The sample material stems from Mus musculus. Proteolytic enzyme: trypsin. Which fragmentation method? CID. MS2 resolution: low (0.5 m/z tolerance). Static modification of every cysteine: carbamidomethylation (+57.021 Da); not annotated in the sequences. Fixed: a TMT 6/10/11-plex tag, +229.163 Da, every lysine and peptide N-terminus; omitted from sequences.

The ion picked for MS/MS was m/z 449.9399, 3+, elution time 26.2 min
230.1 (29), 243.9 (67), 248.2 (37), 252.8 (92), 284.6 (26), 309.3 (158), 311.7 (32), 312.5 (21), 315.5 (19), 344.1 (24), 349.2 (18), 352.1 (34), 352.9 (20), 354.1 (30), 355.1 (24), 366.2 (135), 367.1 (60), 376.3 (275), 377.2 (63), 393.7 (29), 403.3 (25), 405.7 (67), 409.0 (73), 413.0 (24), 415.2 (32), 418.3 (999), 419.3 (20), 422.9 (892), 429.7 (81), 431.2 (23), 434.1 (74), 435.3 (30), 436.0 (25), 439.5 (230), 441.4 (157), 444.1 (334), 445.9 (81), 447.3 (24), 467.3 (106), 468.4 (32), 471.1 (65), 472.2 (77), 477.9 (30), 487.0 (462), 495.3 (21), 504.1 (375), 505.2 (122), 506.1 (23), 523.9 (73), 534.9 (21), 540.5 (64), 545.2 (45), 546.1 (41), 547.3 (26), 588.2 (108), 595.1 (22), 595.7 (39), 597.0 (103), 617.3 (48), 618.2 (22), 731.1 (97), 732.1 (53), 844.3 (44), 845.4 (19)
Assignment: WSIDLQK
Certainty: moderate
Could also be: FPAGELQK [very low]
Assignments, taking the likeliest candidate: y2++ (252.8) | y3++ (309.3) | b4++ (366.2) | y1 (376.3) | y1 isotope (377.2) | b5++ (422.9) | parent-H2O+++ (444.1) | b6++ (487.0) | y2 (504.1) | y2 isotope (505.2) | a3 (588.2) | y3 (617.3) | y3 isotope (618.2) | b4 (731.1) | b4 isotope (732.1) | b5 (844.3) | y5 (845.4)